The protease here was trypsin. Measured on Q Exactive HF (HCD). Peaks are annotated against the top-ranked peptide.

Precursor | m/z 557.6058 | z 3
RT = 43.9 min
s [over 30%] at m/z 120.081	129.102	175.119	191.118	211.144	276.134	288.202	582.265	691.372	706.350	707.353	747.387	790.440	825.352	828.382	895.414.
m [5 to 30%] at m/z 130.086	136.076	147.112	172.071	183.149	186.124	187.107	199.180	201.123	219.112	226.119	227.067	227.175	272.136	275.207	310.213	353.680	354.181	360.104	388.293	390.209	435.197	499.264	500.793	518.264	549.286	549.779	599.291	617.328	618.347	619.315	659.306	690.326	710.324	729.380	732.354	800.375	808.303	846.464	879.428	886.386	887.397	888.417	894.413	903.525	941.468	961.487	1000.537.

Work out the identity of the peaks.
120.08 -> imm F, 129.10 -> y1-H2O, 825.35 -> b6, 747.39 -> y6, 582.27 -> b4, 147.11 -> y1, 136.08 -> imm Y, 618.35 -> y5, 275.21 -> y2, 710.32 -> b5, 435.20 -> b3, 130.09 -> y1-NH3, 729.38 -> y6-H2O, 961.49 -> y8, 272.14 -> b2, 388.29 -> y3, 360.10 -> int EDD, 846.46 -> y7

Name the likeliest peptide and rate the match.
{"DRYFQDVEDDIKK": "99%"}

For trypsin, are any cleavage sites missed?
Cleavage was missed after R2 and K12, for a total of 2.

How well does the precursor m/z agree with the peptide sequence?
Computed m/z 557.6055, giving +0.5 ppm error.

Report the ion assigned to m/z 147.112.
It is y1 at m/z 147.112: the last residue (K), charge 1+.